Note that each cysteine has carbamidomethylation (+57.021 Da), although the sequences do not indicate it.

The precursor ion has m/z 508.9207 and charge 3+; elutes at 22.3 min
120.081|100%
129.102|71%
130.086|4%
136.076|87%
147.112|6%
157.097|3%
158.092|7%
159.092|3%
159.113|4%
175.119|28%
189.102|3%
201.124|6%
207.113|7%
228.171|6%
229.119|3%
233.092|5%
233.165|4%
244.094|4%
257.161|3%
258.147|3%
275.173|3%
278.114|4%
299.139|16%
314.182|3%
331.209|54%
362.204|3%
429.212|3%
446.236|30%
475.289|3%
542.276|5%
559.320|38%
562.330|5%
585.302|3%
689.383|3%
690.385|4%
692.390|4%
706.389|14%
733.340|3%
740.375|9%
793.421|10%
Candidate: VKNENM(ox)SFLDGVR
Confidence: high, 99%
Calculated mass: 1523.7402 Da
Mass error: +0.0 ppm
Backbone bonds with an ion: 8 of 12
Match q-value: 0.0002
Residues whose order the peaks leave open: V1-K2, N3-N5, G11-V12
Fragment annotation:
175.119 y1 +R
331.209 y3 +GV
446.236 y4 +D
559.320 y5 +L
706.389 y6 +F
793.421 y7 +S
228.171 b2 +VK
585.302 b5 +NEN
158.092 y1-NH3
257.161 y2-NH3
314.182 y3-NH3
429.212 y4-NH3
129.102 internal-GV-CO
157.097 internal-GV
201.124 internal-LD-CO
229.119 internal-LD
244.094 internal-NE
120.081 imm. F

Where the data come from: The protease used was trypsin. Spectra from Q Exactive HF, fragmentation method HCD.